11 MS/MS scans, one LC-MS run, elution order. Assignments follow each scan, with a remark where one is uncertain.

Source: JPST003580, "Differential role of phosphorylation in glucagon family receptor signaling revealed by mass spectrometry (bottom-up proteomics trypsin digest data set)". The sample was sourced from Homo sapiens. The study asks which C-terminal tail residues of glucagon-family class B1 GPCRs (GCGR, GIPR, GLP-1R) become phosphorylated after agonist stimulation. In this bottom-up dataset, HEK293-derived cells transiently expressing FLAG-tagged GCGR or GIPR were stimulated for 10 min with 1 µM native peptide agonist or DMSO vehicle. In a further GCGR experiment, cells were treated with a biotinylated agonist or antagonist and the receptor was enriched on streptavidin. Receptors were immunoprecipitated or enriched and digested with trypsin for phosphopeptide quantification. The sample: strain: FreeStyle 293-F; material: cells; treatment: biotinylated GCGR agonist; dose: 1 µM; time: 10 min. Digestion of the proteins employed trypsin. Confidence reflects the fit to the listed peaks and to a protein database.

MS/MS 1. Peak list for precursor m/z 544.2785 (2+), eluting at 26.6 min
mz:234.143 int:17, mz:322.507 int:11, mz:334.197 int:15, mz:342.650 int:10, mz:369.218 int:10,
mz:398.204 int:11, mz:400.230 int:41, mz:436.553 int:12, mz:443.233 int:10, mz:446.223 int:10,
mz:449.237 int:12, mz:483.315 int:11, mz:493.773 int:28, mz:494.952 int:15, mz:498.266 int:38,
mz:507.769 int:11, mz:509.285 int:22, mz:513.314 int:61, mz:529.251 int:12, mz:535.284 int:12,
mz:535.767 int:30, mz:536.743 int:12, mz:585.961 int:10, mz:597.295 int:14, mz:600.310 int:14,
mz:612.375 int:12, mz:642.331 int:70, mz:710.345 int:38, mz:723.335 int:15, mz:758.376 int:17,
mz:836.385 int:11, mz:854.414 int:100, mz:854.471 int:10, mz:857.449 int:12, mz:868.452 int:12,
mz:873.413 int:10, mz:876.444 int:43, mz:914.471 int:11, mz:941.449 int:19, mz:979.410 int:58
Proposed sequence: [Carbamidomethyl]-WRELPDSK
Assignment confidence: 40%
Lower-ranked matches: none in contention
Interpreted peaks:
234.14: y2+
446.22: y4+
529.25: b3+
642.33: b4+
854.41: b6+
941.45: b7+
535.77: precursor-NH3++

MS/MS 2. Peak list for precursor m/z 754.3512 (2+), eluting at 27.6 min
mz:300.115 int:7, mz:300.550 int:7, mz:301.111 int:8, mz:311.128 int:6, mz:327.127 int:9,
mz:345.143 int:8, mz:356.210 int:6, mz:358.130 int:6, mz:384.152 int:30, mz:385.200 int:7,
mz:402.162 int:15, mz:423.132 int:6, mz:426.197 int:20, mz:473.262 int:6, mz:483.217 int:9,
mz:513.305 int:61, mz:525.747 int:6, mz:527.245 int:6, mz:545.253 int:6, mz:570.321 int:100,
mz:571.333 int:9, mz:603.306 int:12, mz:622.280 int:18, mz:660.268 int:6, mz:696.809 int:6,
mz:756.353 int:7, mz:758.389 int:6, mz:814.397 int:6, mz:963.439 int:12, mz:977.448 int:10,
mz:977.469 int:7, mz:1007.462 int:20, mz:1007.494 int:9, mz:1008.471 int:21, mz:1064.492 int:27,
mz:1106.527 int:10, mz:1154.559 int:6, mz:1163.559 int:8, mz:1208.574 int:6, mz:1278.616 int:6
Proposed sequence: GDATVSYED[Carbamidomethyl]PPTAK
Assignment confidence: 15%
Lower-ranked matches: GDATVSYE[Carbamidomethyl]DPPTAK 15%; [Carbamidomethyl]-GDATVSYEDPPTAK 10%
Interpreted peaks for the leading candidate:
513.31: y5+
814.40: y7+
1064.49: y9+
1163.56: y10+
345.14: b4+
327.13: b4-H2O+
426.20: b5-H2O+

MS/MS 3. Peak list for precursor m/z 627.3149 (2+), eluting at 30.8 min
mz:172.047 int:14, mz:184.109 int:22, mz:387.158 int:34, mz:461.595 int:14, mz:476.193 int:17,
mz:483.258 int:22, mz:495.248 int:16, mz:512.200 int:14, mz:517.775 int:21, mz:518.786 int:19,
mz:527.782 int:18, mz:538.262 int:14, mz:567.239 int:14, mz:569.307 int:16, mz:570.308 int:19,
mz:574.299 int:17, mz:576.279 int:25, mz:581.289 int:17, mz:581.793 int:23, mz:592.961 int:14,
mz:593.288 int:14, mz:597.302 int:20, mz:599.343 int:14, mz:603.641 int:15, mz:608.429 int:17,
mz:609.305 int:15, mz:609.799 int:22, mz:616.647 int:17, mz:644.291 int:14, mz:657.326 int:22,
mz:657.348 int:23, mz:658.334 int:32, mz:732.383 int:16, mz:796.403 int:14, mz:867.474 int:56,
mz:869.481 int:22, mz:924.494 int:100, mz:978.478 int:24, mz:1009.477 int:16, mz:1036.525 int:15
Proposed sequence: [Carbamidomethyl]-GSQGPLPFHEK
Assignment confidence: 35%
Lower-ranked matches: none in contention
Interpreted peaks:
657.33: y5+
867.47: y7+
924.49: y8+
387.16: b4+
597.30: b6+
978.48: b9+
517.78: y9-H2O++
569.31: a6+

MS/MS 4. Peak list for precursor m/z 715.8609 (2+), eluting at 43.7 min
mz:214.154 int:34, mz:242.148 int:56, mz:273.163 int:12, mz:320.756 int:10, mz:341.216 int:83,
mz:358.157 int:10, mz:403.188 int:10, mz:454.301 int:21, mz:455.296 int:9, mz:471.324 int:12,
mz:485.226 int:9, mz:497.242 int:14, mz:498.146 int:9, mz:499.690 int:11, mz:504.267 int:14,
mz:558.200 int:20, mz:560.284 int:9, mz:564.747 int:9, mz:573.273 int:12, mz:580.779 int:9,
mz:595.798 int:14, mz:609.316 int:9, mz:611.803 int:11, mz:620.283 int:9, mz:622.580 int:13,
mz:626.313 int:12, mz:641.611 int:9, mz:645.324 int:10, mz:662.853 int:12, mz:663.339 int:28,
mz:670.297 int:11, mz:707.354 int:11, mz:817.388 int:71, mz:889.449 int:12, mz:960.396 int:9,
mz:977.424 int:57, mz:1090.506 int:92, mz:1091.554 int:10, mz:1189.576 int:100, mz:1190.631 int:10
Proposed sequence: [Carbamidomethyl]-AIVIC[Carbamidomethyl]PTDEDLK
Assignment confidence: 40%
Lower-ranked matches: none in contention
Interpreted peaks:
504.27: y4+
817.39: y7+
977.42: y8+
1090.51: y9+
1189.58: y10+
242.15: b2+
341.22: b3+
454.30: b4+
960.40: y8-NH3+
214.15: a2+
707.35: precursor-NH3++
358.16: internal EDL
558.20: internal PTDED

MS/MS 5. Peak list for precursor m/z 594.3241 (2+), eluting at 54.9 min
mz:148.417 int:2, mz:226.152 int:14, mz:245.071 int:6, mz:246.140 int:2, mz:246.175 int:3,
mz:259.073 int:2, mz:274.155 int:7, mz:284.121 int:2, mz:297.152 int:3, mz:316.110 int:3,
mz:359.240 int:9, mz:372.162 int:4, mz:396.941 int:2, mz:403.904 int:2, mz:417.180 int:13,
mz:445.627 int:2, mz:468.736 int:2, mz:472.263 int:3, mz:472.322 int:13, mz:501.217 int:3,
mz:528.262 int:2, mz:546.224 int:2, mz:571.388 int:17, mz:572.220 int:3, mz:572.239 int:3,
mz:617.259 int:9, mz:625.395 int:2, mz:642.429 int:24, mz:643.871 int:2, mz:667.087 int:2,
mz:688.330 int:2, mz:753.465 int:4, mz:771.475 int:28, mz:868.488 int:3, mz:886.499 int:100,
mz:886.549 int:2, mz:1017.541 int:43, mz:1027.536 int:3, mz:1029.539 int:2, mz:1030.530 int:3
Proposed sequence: [Carbamidomethyl]-LMDEAVLALR
Assignment confidence: 85%
Lower-ranked matches: none in contention
Interpreted peaks:
359.24: y3+
472.32: y4+
571.39: y5+
642.43: y6+
771.48: y7+
886.50: y8+
1017.54: y9+
417.18: b3+
546.22: b4+
617.26: b5+
625.40: y6-NH3+
753.47: y7-H2O+
868.49: y8-H2O+
274.16: a2+

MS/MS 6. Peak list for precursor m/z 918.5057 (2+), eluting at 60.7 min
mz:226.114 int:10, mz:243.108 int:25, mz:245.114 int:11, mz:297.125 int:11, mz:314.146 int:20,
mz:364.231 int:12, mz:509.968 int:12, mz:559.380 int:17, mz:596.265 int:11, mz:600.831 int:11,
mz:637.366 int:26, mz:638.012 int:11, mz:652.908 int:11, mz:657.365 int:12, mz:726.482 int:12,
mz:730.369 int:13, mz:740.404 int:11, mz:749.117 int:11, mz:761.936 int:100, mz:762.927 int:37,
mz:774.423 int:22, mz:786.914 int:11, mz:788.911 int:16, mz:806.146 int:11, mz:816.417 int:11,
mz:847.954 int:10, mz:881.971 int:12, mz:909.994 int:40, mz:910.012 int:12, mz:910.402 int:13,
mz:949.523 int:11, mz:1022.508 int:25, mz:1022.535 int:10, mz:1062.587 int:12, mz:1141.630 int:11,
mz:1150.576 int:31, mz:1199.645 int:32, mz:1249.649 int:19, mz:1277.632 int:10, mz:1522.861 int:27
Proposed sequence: [Carbamidomethyl]-NAAPILHLSGMDVTIVK
Assignment confidence: 35%
Lower-ranked matches: none in contention
Interpreted peaks:
559.38: y5+
1062.59: y10+
1199.65: y11+
1522.86: y14+
761.94: y14++
243.11: b2+
314.15: b3+
637.37: b6+
774.42: b7+
1277.63: b12+
730.37: b14-H2O++
786.91: b15-H2O++
909.99: precursor-NH3++
364.23: internal ILH

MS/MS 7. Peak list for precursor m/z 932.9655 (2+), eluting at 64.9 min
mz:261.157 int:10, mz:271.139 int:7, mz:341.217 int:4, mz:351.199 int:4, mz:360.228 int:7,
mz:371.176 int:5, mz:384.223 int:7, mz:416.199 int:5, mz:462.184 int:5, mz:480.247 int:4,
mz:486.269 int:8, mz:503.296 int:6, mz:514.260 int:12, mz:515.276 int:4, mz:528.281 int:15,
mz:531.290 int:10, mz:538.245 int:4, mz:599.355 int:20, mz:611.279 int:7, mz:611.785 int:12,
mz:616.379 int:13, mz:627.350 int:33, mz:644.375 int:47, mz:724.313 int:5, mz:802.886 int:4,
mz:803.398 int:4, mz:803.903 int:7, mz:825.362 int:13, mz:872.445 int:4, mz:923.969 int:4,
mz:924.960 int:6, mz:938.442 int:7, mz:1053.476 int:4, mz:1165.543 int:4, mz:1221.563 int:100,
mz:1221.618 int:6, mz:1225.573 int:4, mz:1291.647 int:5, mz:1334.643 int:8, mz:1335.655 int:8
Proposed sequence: LFVGNLPADITEDE[Carbamidomethyl]FK
Assignment confidence: 30%
Lower-ranked matches: LFVGNLPADITE[Carbamidomethyl]DEFK 25%; LFVGNLPADITEDEFK[Carbamidomethyl] 10%
Interpreted peaks for the leading candidate:
480.25: y3+
724.31: y5+
825.36: y6+
938.44: y7+
1053.48: y8+
1221.56: y10+
611.28: y10++
1334.64: y11+
802.89: y14++
261.16: b2+
360.23: b3+
531.29: b5+
644.38: b6+
514.26: b5-NH3+
627.35: b6-NH3+
503.30: a5+
616.38: a6+
923.97: precursor-H2O++
271.14: internal VGN
384.22: internal VGNL
1335.66: y11+ isotope

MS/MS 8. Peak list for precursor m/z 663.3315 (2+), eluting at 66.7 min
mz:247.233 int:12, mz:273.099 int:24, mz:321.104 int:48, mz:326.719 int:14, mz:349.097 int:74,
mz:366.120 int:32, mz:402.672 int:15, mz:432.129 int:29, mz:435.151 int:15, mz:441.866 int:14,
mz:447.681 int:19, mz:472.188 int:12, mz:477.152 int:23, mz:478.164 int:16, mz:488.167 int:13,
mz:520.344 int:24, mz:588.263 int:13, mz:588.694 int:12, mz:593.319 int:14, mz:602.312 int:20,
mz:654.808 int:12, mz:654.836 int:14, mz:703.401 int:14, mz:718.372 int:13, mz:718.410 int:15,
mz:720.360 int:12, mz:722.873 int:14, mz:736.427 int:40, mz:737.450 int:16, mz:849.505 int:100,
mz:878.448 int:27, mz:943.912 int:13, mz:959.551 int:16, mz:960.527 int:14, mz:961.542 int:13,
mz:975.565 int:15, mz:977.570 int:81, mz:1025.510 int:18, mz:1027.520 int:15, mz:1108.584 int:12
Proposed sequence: [Carbamidomethyl]-C[Carbamidomethyl]MQLTDFILK
Assignment confidence: 40%
Lower-ranked matches: none in contention
Interpreted peaks:
520.34: y4+
736.43: y6+
849.51: y7+
977.57: y8+
1108.58: y9+
349.10: b2+
477.15: b3+
718.41: y6-H2O+
959.55: y8-H2O+
960.53: y8-NH3+
321.10: a2+
654.81: precursor-NH3++

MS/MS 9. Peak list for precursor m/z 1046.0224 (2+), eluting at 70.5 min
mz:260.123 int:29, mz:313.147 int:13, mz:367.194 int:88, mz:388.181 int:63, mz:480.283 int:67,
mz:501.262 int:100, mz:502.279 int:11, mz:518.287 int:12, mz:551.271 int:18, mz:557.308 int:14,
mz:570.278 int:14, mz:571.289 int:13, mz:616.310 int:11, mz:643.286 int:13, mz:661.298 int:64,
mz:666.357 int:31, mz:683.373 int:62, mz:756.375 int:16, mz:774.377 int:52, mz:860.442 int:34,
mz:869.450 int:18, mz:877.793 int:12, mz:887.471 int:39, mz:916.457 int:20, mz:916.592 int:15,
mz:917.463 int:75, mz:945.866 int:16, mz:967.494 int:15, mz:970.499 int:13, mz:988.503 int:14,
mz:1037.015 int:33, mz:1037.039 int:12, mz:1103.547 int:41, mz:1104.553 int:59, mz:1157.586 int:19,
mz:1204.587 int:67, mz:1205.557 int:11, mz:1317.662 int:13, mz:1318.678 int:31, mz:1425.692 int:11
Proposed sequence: [Carbamidomethyl]-TTAGLC[Carbamidomethyl]LLTWGGHWLYGK
Assignment confidence: 70%
Lower-ranked matches: none in contention
Interpreted peaks:
367.19: y3+
480.28: y4+
666.36: y5+
860.44: y7+
917.46: y8+
1103.55: y9+
1204.59: y10+
1317.66: y11+
916.46: y16++
260.12: b2+
388.18: b4+
501.26: b5+
661.30: b6+
774.38: b7+
887.47: b8+
988.50: b9+
1425.69: b13+
313.15: b3-H2O+
643.29: b6-H2O+
756.38: b7-H2O+
869.45: b8-H2O+
970.50: b9-H2O+
1037.02: precursor-H2O++

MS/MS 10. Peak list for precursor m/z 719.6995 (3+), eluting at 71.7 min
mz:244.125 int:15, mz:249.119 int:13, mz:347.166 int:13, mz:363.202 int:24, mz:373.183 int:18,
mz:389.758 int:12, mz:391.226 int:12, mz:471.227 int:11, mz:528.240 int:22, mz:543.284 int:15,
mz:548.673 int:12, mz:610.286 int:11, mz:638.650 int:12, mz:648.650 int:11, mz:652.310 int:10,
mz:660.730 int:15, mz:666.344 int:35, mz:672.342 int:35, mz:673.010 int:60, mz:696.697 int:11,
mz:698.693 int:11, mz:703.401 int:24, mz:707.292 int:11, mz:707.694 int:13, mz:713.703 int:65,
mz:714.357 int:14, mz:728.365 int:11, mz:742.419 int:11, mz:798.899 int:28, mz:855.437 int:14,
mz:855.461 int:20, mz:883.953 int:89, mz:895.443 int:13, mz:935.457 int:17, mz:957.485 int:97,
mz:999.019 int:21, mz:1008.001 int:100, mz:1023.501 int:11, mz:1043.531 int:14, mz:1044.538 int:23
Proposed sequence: AATFGLILDDVSLTHLTFGK plus a calcium ion in place of two protons (+37.947 Da), site not determined
Assignment confidence: 40%
Lower-ranked matches: none in contention
Interpreted peaks:
798.90: y14++
855.44: y15++
883.95: y16++
957.49: y17++
1008.00: y18++
672.34: y18+++
1043.53: y19++
244.13: b3+
999.02: y18-H2O++
373.18: b4-H2O+
543.28: b6-H2O+
713.70: precursor-H2O+++

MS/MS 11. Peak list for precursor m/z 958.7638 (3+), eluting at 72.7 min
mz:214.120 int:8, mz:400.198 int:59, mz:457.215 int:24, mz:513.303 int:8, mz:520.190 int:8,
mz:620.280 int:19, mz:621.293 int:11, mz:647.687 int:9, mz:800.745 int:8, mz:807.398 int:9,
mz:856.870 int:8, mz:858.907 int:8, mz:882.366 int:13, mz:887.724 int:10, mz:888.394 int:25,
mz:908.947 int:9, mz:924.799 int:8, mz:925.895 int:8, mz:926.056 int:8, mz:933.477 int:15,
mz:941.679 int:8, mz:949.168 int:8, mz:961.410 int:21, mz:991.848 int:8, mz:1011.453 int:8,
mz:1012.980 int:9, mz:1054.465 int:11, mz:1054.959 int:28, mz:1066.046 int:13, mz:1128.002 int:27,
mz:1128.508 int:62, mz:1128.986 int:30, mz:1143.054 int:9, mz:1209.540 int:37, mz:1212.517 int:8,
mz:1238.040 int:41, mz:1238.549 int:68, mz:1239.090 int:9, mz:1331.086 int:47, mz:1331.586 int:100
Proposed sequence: NVWGYFSVAAAGGLHEFADSQFGHC[Carbamidomethyl]F
Assignment confidence: 90%
Lower-ranked matches: none in contention
Interpreted peaks:
520.19: y4+
882.37: y7+
925.90: y17++
961.41: y18++
1054.47: y20++
1128.00: y21++
1209.54: y22++
1238.04: y23++
1331.09: y24++
887.72: y24+++
214.12: b2+
400.20: b3+
457.22: b4+
620.28: b5+
1054.96: y20++ isotope
1128.51: y21++ isotope
1238.55: y23++ isotope
1331.59: y24++ isotope